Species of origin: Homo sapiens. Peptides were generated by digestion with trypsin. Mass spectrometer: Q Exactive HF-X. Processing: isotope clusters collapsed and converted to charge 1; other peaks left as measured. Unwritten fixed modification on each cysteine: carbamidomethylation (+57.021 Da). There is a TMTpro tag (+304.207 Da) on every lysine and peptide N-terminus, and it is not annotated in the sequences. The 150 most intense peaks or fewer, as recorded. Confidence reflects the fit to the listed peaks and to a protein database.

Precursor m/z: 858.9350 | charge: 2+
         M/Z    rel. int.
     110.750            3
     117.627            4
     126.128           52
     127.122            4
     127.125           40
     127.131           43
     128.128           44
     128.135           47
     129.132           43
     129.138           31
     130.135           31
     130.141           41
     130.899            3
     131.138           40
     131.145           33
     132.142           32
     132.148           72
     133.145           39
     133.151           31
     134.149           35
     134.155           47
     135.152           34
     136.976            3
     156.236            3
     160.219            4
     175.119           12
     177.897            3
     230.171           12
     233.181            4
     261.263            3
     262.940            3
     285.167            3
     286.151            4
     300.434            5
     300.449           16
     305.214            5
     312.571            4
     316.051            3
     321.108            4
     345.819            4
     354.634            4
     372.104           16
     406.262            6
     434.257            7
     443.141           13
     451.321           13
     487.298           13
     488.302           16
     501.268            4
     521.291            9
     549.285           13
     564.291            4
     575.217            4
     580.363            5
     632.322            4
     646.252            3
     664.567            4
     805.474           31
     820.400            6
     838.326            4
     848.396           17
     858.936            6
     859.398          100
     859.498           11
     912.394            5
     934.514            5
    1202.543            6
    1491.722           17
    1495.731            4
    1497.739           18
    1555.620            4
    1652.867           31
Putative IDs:
1) EDM(+15.99)SEPQEK	99%
Chemical formula: C59[13C]14H119N13[15N]4O27S; Intensity explained: 70%; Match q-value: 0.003; From protein: SPARC-like protein 1 (SPARCL1, Q14515); Protein positions: 124-132; Order not shown by the fragments: M3-S4, P6-Q7
What each peak is:
126.13: reporter
127.12: reporter
127.13: reporter
127.13: reporter
128.13: reporter
128.14: reporter
129.13: reporter
129.14: reporter
130.14: reporter
130.14: reporter
131.14: reporter
131.15: reporter
132.14: reporter
132.15: reporter
133.15: reporter
133.15: reporter
134.15: reporter
134.16: reporter
135.15: reporter
305.21: intact tag
406.26: a1
434.26: b1
451.32: y1
521.29: a2
549.29: b2
580.36: y2
632.32: b3-CH4SO
805.47: y4
848.40: b5-CH4SO
858.94: prec++
912.39: b5
934.51: y5
1202.54: b8-CH4SO